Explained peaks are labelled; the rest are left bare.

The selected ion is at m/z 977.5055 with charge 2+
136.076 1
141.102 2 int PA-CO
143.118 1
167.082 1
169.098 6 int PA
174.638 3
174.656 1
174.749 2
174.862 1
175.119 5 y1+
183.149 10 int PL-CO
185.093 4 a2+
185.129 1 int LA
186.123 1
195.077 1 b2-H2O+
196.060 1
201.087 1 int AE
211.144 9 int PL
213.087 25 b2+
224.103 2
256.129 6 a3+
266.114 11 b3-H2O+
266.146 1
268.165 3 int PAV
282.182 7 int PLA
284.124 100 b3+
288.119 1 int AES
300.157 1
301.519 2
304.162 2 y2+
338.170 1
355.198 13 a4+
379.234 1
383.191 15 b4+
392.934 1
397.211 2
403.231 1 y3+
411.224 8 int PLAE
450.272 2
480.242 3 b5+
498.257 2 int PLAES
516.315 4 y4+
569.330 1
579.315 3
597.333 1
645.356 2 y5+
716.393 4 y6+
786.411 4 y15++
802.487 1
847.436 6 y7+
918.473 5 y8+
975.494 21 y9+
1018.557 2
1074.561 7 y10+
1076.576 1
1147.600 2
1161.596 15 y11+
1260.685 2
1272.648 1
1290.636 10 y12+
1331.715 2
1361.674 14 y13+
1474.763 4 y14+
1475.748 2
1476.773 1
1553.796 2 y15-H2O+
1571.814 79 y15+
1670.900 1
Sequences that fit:
  DPAVPLAESVGAMAELVER, probability 99%
Modifications: none; Elemental formula: C84H140N22O29S; Calculated mass: 1952.9877 Da; Precursor mass error: +4.5 ppm; Bonds covered: 17 of 18; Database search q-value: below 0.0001; Source protein: Aldo/keto reductase (OGH68_10775, A0ABY6I4U2); Measured neutral mass: 1952.996 Da; Residues whose order the peaks leave open: D1-P2

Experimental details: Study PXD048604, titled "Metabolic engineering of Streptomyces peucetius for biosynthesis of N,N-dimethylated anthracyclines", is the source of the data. Organism of origin: Streptomyces peucetius subsp. caesius. The industrial Streptomyces peucetius strain G001 was engineered with aclarubicin and rhodomycin pathway genes and a dnrS deletion to produce N,N-dimethylated anthracyclines. Label-free quantitative proteomics of the engineered strain MAG304, grown in E1 medium and harvested after 2, 3 or 4 days, was used to check whether the P450 DoxA is abundant enough. Digestion was done with trypsin. Acquisition: HCD on Q Exactive HF.